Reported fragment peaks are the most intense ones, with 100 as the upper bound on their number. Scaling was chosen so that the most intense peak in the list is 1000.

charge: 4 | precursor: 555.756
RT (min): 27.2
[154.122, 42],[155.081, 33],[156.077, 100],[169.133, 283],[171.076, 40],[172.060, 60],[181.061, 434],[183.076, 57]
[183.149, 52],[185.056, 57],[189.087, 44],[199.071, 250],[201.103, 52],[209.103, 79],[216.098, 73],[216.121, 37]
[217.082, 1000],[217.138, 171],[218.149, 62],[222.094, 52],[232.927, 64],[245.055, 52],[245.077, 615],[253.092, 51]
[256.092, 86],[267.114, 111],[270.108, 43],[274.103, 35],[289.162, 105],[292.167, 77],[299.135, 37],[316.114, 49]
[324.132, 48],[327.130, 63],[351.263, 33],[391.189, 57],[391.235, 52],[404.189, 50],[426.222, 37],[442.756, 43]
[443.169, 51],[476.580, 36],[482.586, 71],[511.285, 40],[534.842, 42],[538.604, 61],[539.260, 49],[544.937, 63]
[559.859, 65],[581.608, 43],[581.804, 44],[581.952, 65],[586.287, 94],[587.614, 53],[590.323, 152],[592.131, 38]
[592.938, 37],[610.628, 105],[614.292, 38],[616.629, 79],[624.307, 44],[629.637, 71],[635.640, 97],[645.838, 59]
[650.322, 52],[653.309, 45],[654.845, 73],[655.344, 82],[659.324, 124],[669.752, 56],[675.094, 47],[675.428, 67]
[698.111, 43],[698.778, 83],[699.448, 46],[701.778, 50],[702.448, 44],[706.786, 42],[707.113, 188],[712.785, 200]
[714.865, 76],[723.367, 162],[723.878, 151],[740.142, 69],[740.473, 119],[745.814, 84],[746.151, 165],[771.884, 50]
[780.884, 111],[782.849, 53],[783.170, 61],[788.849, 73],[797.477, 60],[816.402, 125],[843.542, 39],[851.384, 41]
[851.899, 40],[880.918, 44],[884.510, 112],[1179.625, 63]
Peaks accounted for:
ion	m/z
y2	218.15
y7	797.48
y8	884.51
y8(2+)	442.76
y9(2+)	511.29
y11	1179.63
y11(2+)	590.32
y12(2+)	654.85
y13(2+)	723.37
y13(3+)	482.59
y14(2+)	780.88
y15(2+)	816.40
y16(2+)	880.92
y16(3+)	587.61
y17(3+)	616.63
y18(3+)	635.64
y19(3+)	659.32
b2	245.08
b3	316.11
y11-NH3(2+)	581.80
y12-H2O(2+)	645.84
y13-NH3(2+)	714.87
y14-H2O(2+)	771.88
a2	217.08
internal AGS	216.10
internal GSE-H2O	256.09
internal GSE	274.10
internal ADH	324.13
y12(2+) M+1	655.34
Peptide: DEAGSEADHEGTHSTKRGHAK
Posterior probability: 99%
Modified residues: none
Chemical formula: C88H138N32O36
Theoretical neutral mass: 2218.9951 Da
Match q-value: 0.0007
From protein: Fibrinogen alpha chain (FGA, P02671)
Protein positions: 605-625
Organism: Homo sapiens
Observed mass: 2218.995 Da

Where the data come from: Sample organism: Homo sapiens. Sample details: material: urine; method: CE-MS/MS, Orbitrap Velos, positive mode, HCD. Which protease was used? None; the peptides were measured undigested.